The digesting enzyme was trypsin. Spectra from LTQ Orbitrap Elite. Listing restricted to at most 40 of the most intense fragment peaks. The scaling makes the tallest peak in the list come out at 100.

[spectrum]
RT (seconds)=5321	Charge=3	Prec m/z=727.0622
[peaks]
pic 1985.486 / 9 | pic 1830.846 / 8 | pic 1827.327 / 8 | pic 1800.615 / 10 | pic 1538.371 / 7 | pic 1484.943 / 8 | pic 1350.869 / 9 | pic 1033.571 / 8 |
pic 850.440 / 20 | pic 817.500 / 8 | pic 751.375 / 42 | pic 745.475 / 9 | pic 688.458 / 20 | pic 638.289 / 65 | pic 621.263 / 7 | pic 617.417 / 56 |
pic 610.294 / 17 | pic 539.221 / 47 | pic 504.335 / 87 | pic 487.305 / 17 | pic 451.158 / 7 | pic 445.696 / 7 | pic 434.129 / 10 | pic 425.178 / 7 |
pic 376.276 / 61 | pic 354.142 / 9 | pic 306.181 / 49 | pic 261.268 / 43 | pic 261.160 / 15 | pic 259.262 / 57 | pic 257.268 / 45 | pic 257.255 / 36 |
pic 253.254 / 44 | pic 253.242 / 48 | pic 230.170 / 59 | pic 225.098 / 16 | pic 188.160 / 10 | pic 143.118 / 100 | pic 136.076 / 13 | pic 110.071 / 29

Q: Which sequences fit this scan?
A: HSEANVLVVENNQQLQK(+229.16)
Confidence in the match: very strong, 99%

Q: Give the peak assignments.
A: y2 (504.34); b6 (638.29); y1 (376.28); tag ion (230.17); y3 (617.42); b5 (539.22); b7 (751.38); immonium H (110.07); b8 (850.44); y2-NH3 (487.31); a6 (610.29); b2 (225.10); b3 (354.14); y4 (745.48); b6-NH3 (621.26); b4 (425.18)